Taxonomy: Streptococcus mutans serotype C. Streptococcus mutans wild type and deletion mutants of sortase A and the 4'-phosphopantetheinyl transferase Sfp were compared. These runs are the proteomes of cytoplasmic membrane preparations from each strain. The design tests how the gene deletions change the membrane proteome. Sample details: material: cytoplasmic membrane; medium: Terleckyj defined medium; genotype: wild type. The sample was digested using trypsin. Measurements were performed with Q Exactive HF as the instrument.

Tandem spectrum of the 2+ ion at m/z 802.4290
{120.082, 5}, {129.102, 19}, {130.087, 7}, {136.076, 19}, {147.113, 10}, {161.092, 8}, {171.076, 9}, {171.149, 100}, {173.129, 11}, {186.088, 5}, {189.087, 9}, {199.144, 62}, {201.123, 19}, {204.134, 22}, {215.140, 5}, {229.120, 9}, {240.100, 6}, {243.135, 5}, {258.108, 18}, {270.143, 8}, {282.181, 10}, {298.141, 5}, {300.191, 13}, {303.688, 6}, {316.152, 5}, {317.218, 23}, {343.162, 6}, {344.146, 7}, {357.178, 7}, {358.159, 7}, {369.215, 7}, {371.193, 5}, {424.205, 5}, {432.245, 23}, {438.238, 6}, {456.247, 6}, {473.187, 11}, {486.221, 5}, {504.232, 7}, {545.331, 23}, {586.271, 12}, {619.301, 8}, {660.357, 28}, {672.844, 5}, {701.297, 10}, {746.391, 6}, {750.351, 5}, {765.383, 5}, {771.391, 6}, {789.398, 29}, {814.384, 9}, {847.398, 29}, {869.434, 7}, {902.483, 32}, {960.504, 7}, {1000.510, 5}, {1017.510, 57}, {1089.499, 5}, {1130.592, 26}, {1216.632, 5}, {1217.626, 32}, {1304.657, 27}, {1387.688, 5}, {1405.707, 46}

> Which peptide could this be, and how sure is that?
VVTSSLDLEDLDLGK
Chance of being right: 0.90

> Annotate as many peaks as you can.
a2 171.149, b2 199.144, y9 1017.510, y13 1405.707, y8 902.483, y11 1217.626, y7 789.398, y6 660.357, y12 1304.657, y10 1130.592, y4 432.245, y3 317.218, y5 545.331, y2 204.134, y1-H2O 129.102, int(VT) 201.123, b3 300.191, int(DLED) 473.187, int(VT-CO) 173.129, b3-H2O 282.181, y1 147.113, int(LD) 229.120, int(TS-H2O) 171.076, int(TS) 189.087, int(TS-CO) 161.092, int(DLE) 358.159, b4-H2O 369.215, y1-NH3 130.087, int(DLD) 344.146, y7-H2O 771.391, b5-H2O 456.247, int(SLD) 316.152, int(LE-CO) 215.140, int(SLD-H2O) 298.141, y13-H2O 1387.688, int(LE) 243.135

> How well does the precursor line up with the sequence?
Calc. m/z 802.4249, error +5.1 ppm.

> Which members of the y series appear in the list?
y1, y2, y3, y4, y5, y6, y7, y8, y9, y10, y11, y12 and y13.